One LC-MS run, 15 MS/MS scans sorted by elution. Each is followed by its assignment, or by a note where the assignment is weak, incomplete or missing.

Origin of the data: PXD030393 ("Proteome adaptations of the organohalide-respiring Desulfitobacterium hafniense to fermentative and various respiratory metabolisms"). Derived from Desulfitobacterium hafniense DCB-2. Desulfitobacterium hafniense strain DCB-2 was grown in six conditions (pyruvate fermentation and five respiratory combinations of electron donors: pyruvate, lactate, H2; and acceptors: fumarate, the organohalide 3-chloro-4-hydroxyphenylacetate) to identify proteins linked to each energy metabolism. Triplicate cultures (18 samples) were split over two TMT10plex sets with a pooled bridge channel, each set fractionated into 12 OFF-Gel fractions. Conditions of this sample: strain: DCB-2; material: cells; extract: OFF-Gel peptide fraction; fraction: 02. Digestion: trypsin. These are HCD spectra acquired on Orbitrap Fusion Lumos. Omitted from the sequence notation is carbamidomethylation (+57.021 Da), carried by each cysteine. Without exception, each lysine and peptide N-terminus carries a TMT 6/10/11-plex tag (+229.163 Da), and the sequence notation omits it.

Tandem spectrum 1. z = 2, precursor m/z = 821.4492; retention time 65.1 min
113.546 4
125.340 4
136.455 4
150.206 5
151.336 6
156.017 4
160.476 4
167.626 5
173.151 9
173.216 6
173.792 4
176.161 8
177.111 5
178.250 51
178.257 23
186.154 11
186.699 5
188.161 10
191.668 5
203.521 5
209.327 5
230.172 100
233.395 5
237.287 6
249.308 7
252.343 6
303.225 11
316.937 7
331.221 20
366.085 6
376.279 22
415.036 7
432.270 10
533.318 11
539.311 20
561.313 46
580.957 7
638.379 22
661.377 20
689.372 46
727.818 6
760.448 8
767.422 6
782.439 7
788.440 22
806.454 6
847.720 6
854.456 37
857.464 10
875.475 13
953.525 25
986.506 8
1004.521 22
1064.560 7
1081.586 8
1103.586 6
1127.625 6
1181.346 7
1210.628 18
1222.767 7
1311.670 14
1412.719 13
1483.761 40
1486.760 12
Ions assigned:
376.279,y1
539.311,y2
638.379,y3
767.422,y4
854.456,y5
953.525,y6
1081.586,y7
1210.628,y8
1311.670,y9
331.221,b1
432.270,b2
561.313,b3
689.372,b4
788.440,b5
875.475,b6
1004.521,b7
1103.586,b8
1064.560,y7-NH3
857.464,b6-H2O
986.506,b7-H2O
303.225,a1
533.318,a3
661.377,a4
760.448,a5
230.172,intact tag
ID: TTEQVSEVM[Dioxidation]K - 0.90
Intensity explained: 61% | Protein's organism: Desulfitobacterium hafniense

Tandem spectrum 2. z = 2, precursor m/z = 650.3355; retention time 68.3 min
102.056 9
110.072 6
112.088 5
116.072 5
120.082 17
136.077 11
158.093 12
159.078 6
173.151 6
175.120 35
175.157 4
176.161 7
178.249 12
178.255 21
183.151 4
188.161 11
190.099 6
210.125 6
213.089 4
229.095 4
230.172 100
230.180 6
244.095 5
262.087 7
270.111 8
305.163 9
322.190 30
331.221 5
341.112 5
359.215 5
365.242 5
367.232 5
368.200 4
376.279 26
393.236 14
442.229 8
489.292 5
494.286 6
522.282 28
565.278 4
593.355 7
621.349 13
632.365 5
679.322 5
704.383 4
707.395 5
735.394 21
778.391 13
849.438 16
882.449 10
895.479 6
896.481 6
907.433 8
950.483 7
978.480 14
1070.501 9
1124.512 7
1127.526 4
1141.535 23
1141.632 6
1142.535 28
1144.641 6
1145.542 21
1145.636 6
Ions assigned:
175.120,y1
322.190,y2
565.278,y4
679.322,y5
778.391,y6
907.433,y7
393.236,b1
522.282,b2
621.349,b3
735.394,b4
849.438,b5
978.480,b6
158.093,y1-NH3
305.163,y2-NH3
365.242,a1
494.286,a2
593.355,a3
707.395,a4
950.483,a6
102.056,E immonium
112.088,R-NH3 immonium
120.082,F immonium
136.077,Y immonium
230.172,intact tag
ID: YEVNNQ[Deamidated]FR - 0.99
Intensity explained: 54% | Protein's organism: Desulfitobacterium hafniense

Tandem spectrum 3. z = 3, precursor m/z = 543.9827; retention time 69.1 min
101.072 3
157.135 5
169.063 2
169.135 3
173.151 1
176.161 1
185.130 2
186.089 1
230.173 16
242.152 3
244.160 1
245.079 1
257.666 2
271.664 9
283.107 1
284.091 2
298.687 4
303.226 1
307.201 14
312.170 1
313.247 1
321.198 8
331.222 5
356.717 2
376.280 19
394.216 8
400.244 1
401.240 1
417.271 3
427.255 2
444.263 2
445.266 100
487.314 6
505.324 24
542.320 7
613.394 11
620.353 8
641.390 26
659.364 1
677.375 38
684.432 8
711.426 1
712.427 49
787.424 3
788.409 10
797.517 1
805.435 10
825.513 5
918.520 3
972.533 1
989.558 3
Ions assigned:
376.280,y1
505.324,y2
620.353,y3
677.375,y4
805.435,y5
918.520,y6
989.558,y7
331.222,b1
445.266,b2
542.320,b3
641.390,b4
712.427,b5
825.513,b6
487.314,y2-H2O
244.160,y2-H2O(2+)
659.364,y4-H2O
787.424,y5-H2O
788.409,y5-NH3
394.216,y5-H2O(2+)
972.533,y7-NH3
427.255,b2-H2O
303.226,a1
417.271,a2
613.394,a4
684.432,a5
797.517,a6
157.135,internal AI-CO
185.130,internal AI
186.089,internal QG
242.152,internal IQ
245.079,internal DE
101.072,Q immonium
230.173,intact tag
ID: TNPVAIQGDEK - 0.99
Intensity explained: 87% | Protein's organism: Desulfitobacterium hafniense | Peptide ends: one end was not made by the enzyme

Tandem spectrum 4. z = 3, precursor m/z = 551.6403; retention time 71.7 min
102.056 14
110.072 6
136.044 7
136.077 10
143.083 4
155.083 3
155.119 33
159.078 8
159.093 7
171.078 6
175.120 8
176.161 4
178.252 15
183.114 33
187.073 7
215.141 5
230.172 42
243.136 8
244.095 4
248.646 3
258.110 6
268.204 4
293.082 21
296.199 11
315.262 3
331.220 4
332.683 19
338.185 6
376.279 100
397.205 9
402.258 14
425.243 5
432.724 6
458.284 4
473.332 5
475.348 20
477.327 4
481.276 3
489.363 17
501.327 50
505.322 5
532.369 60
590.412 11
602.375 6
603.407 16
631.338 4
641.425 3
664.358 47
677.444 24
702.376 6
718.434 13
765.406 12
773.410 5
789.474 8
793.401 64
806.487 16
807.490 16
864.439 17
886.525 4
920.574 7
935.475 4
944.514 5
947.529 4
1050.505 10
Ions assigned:
376.279,y1
475.348,y2
532.369,y3
603.407,y4
718.434,y5
789.474,y6
331.220,b1
402.258,b2
501.327,b3
664.358,b4
793.401,b5
864.439,b6
935.475,b7
1050.505,b8
473.332,a3
765.406,a5
143.083,internal AA
159.078,internal AD-CO
187.073,internal AD
244.095,internal DAG
258.110,internal AAD
293.082,internal M[Dioxidation]E
102.056,E immonium
230.172,intact tag
ID: TAVM[Dioxidation]EAADAGVK - 0.90
Intensity explained: 61% | Protein's organism: Desulfitobacterium hafniense

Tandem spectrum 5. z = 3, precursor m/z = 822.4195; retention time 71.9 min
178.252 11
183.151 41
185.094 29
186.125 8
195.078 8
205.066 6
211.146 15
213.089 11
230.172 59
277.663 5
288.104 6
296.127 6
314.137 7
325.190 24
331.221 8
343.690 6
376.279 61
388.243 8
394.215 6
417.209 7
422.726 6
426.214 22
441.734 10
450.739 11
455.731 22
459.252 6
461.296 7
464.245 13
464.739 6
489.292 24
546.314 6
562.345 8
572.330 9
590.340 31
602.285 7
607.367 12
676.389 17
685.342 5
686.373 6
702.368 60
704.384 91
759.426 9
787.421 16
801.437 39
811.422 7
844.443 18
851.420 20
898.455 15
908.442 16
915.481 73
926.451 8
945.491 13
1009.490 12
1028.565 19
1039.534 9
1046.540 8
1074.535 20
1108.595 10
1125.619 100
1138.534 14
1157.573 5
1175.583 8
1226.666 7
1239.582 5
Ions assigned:
376.279,y1
702.368,y4
801.437,y5
915.481,y6
1028.565,y7
1125.619,y8
1226.666,y9
331.221,b1
388.243,b2
489.292,b3
590.340,b4
704.384,b5
851.420,b6
908.442,b7
1009.490,b8
1138.534,b9
1239.582,b10
685.342,y4-NH3
898.455,y6-NH3
1108.595,y8-NH3
572.330,b4-H2O
686.373,b5-H2O
787.421,b6-CH4SO
844.443,b7-CH4SO
945.491,b8-CH4SO
1074.535,b9-CH4SO
1175.583,b10-CH4SO
461.296,a3
562.345,a4
676.389,a5
183.151,internal PI-CO
205.066,internal M[Oxidation]G
211.146,internal PI
325.190,internal PIN
230.172,intact tag
ID: TGTTNM[Oxidation]GTETTPINVNN[Ammonia-loss]DK - 0.35; TGTTNM[Oxidation]GTETTPINVN[Ammonia-loss]NDK - 0.35

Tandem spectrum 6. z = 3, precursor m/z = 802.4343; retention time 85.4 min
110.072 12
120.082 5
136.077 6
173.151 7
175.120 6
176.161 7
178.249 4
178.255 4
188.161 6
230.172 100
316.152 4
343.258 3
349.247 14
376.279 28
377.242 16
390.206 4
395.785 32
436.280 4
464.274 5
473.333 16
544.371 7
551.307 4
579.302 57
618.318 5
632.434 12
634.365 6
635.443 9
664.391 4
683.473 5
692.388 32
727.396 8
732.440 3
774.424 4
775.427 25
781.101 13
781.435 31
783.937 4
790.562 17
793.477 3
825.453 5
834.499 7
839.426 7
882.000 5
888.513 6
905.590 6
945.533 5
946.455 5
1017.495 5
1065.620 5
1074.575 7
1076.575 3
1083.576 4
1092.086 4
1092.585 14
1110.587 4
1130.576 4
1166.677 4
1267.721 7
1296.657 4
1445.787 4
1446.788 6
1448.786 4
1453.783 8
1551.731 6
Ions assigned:
376.279,y1
790.562,y3
395.785,y3(2+)
905.590,y4
1065.620,y5
1166.677,y6
1267.721,y7
634.365,y7(2+)
1453.783,y9
727.396,y9(2+)
783.937,y10(2+)
377.242,b1
464.274,b2
579.302,b3
692.388,b4
839.426,b5
775.427,y10-NH3(2+)
888.513,b6-CH4SO
945.533,b7-CH4SO
1074.575,b8-CH4SO
1551.731,b12-CH4SO
349.247,a1
436.280,a2
551.307,a3
664.391,a4
781.101,p-CH4SO(3+)
316.152,internal SDL
120.082,F immonium
230.172,intact tag
781.435,p-CH4SO(3+) 13C
ID: FSDLM[Oxidation]IGETTCDGKK - 0.99
Intensity explained: 70% | Protein's organism: Desulfitobacterium hafniense | Peptide ends: one end was not made by the enzyme

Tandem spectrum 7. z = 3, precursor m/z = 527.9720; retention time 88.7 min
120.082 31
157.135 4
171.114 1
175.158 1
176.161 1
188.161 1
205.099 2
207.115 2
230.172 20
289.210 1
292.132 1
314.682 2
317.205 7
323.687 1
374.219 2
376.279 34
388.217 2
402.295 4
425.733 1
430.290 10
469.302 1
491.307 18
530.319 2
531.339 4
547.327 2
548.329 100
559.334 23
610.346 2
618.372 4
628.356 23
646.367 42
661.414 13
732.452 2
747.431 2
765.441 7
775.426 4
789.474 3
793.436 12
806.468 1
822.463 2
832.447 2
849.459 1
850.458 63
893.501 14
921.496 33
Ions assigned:
376.279,y1
491.307,y2
548.329,y3
661.414,y4
732.452,y5
789.474,y6
317.205,b1
430.290,b2
559.334,b3
646.367,b4
793.436,b5
850.458,b6
921.496,b7
530.319,y3-H2O
628.356,b4-H2O
775.426,b5-H2O
832.447,b6-H2O
289.210,a1
402.295,a2
531.339,a3
618.372,a4
765.441,a5
822.463,a6
893.501,a7
171.114,internal IG
205.099,internal FG
292.132,internal SFG
120.082,F immonium
230.172,intact tag
ID: SIESFGAIGDK - 0.99
Intensity explained: 95% | Protein's organism: Desulfitobacterium hafniense | Peptide ends: one end was not made by the enzyme

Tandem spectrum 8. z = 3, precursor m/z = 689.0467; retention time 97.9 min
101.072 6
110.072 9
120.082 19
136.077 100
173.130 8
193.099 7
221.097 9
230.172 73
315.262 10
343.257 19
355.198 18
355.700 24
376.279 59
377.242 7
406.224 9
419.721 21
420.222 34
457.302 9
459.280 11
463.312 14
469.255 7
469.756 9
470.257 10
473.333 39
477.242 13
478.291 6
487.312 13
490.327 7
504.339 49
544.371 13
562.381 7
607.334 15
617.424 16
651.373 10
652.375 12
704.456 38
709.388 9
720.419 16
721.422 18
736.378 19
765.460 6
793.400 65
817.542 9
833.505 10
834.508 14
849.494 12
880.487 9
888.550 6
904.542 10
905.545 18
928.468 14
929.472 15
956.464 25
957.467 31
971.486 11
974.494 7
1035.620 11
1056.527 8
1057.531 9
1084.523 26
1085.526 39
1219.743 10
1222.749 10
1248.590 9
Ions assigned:
376.279,y1
504.339,y2
617.424,y3
704.456,y4
817.542,y5
377.242,b1
478.291,b2
607.334,b3
736.378,b4
793.400,b5
956.464,b6
1084.523,b7
487.312,y2-NH3
928.468,a6
1056.527,a7
101.072,Q immonium
120.082,F immonium
136.077,Y immonium
230.172,intact tag
929.472,a6 13C
957.467,b6 13C
1057.531,a7 13C
1085.526,b7 13C
ID: FTEEGYQYLSIQK with an M+1 precursor - 0.99
Intensity explained: 56% | Protein's organism: Desulfitobacterium hafniense

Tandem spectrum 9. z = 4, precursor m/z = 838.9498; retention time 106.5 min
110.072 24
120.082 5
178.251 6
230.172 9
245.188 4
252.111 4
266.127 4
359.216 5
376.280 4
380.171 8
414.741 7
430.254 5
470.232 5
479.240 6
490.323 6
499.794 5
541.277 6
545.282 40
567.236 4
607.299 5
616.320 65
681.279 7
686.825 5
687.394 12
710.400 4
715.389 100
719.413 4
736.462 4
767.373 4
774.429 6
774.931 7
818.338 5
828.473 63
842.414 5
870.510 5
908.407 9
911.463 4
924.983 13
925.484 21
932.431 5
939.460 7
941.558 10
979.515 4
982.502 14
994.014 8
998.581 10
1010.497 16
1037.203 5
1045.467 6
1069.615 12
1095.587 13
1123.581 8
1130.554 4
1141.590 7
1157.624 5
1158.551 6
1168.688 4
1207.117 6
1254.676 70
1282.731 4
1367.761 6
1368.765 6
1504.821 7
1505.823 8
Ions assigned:
245.188,y2
870.510,y8
1157.624,y11
1254.676,y12
1367.761,y13
1504.821,y14
359.216,b1
430.254,b2
545.282,b3
616.320,b4
715.389,b5
828.473,b6
941.558,b7
998.581,b8
1069.615,b9
1168.688,b10
1282.731,b12
710.400,b13(2+)
774.429,b14(2+)
924.983,b16(2+)
687.394,a5
252.111,internal GGH
266.127,internal HQ
380.171,internal GGHQ
470.232,internal PETAA
541.277,internal PASER
567.236,internal HQWD
110.072,H immonium
230.172,intact tag
774.931,b14(2+) 13C
925.484,b16(2+) 13C
1368.765,y13 13C
1505.823,y14 13C
ID: EADAVLLGAVGGHQWDHLPASERPETAALL - 0.99
Intensity explained: 74% | Protein's organism: Desulfitobacterium hafniense | Peptide ends: one end was not made by the enzyme

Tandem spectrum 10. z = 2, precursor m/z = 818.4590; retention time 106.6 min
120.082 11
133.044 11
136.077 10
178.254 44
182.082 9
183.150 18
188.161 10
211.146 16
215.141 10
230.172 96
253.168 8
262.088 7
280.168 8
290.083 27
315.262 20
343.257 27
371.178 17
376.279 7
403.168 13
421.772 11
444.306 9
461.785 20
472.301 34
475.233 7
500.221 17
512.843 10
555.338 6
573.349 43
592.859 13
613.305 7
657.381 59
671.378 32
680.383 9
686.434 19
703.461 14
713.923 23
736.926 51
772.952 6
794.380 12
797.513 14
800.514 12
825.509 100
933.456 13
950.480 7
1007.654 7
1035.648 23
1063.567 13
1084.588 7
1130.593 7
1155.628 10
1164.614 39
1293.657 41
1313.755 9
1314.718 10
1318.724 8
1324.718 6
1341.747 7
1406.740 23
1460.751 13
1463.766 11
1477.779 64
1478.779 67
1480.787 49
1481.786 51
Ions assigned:
182.082,y1
794.380,y6
950.480,y7
1063.567,y8
1164.614,y9
1293.657,y10
343.257,b1
472.301,b2
573.349,b3
686.434,b4
421.772,b5(2+)
1341.747,b9
671.378,b9(2+)
933.456,y7-NH3
555.338,b3-H2O
825.509,b5-NH3
461.785,b6-NH3(2+)
1035.648,b7-NH3
1324.718,b9-NH3
315.262,a1
444.306,a2
1313.755,a9
371.178,internal PLC
403.168,internal LCE
500.221,internal PLCE
613.305,internal PLCEL
133.044,C(cam) immonium
136.077,Y immonium
230.172,intact tag
ID: LETLRPLCELY - 0.99
Intensity explained: 49% | Protein's organism: Desulfitobacterium hafniense | Peptide ends: one end was not made by the enzyme

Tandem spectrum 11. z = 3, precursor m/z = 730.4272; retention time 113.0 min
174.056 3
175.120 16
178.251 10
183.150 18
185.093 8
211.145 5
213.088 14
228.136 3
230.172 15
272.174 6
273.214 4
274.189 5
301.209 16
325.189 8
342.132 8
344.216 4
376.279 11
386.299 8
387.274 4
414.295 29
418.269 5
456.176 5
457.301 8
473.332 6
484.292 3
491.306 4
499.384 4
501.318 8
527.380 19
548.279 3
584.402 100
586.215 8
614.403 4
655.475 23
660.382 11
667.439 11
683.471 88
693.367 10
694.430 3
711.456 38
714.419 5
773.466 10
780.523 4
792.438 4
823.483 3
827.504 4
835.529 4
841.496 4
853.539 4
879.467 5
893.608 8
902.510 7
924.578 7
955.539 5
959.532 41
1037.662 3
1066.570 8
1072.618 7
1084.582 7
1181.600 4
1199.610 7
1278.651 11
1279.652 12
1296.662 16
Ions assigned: no ion series assigned
ID: no reliable match

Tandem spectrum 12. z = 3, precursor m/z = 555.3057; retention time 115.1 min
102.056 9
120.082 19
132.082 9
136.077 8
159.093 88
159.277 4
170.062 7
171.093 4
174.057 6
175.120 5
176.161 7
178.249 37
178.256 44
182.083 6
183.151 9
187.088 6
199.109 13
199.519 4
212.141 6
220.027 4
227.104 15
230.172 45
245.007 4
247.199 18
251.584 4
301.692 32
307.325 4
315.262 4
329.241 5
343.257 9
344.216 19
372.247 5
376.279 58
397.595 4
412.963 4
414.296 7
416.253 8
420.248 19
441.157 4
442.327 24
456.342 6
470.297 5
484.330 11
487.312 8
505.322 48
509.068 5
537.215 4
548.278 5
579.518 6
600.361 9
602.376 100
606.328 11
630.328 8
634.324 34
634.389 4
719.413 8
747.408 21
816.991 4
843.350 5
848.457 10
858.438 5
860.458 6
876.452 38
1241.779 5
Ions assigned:
376.279,y1
505.322,y2
602.376,y3
301.692,y3(2+)
416.253,b1
634.324,b2
747.408,b3
876.452,b4
487.312,y2-H2O
858.438,b4-H2O
606.328,a2
719.413,a3
848.457,a4
199.109,internal PE-CO
227.104,internal PE
102.056,E immonium
159.093,W immonium
230.172,intact tag
ID: WW[Dioxidation]LEWPEK - 0.85
Intensity explained: 58% | Protein's organism: Desulfitobacterium hafniense

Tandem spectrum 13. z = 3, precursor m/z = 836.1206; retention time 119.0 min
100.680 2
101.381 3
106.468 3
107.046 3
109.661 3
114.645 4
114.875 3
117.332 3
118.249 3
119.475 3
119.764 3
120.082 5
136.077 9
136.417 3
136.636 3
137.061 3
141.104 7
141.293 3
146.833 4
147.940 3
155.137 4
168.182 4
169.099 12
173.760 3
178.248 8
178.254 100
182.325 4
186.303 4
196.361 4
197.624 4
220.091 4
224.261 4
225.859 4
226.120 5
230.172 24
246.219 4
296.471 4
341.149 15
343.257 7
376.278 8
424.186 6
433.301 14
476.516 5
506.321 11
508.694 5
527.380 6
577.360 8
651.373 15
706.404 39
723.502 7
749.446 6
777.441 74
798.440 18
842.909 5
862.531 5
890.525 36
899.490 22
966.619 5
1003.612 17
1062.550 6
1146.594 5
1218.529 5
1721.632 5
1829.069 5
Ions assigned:
376.278,y1
433.301,y2
651.373,y3
798.440,y4
899.490,y5
1062.550,y6
343.257,b1
506.321,b2
577.360,b3
706.404,b4
777.441,b5
890.525,b6
1003.612,b7
749.446,a5
862.531,a6
141.104,internal PA-CO
169.099,internal PA
226.120,internal PAG
341.149,internal PAGD
120.082,F immonium
136.077,Y immonium
230.172,intact tag
ID: LYAEAILPAGDTYTFW[Dioxidation]GK - 0.90
Intensity explained: 58% | Protein's organism: Desulfitobacterium hafniense

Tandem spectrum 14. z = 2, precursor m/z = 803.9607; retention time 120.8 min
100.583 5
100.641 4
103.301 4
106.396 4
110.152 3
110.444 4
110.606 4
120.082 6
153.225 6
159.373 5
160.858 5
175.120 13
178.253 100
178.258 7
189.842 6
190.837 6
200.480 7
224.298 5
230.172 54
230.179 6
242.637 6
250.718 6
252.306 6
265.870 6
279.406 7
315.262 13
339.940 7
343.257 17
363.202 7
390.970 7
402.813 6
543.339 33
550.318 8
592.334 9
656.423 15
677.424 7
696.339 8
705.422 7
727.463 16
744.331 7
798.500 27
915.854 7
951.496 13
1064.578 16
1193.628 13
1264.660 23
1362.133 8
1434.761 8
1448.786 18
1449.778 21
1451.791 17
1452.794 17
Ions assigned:
175.120,y1
363.202,y3
696.339,y6
951.496,y9
1064.578,y10
1193.628,y11
1264.660,y12
343.257,b1
543.339,b3
656.423,b4
727.463,b5
798.500,b6
315.262,a1
120.082,F immonium
230.172,intact tag
ID: IAEIAALFGETSR - 0.99
Intensity explained: 42% | Protein's organism: Desulfitobacterium hafniense | Peptide ends: one end was not made by the enzyme

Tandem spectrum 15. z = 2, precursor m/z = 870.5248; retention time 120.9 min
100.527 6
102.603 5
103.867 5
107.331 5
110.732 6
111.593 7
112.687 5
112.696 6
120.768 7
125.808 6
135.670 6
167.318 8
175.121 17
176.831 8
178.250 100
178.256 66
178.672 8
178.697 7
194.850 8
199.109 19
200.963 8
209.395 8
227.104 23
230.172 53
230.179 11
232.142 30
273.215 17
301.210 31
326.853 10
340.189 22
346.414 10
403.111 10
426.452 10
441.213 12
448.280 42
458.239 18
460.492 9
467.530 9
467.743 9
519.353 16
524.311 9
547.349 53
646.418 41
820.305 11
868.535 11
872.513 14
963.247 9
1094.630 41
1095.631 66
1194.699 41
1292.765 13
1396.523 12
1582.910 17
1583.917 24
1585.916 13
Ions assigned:
175.121,y1
232.142,y2
458.239,y4
868.535,y8
1094.630,y10
1292.765,y12
301.210,b1
448.280,b2
547.349,b3
646.418,b4
872.513,b6
441.213,y4-NH3
273.215,a1
519.353,a3
340.189,internal PEI
524.311,internal PEILA
230.172,intact tag
ID: AFVVPEILALPEGR - 0.99
Intensity explained: 42% | Protein's organism: Desulfitobacterium hafniense | Peptide ends: one end was not made by the enzyme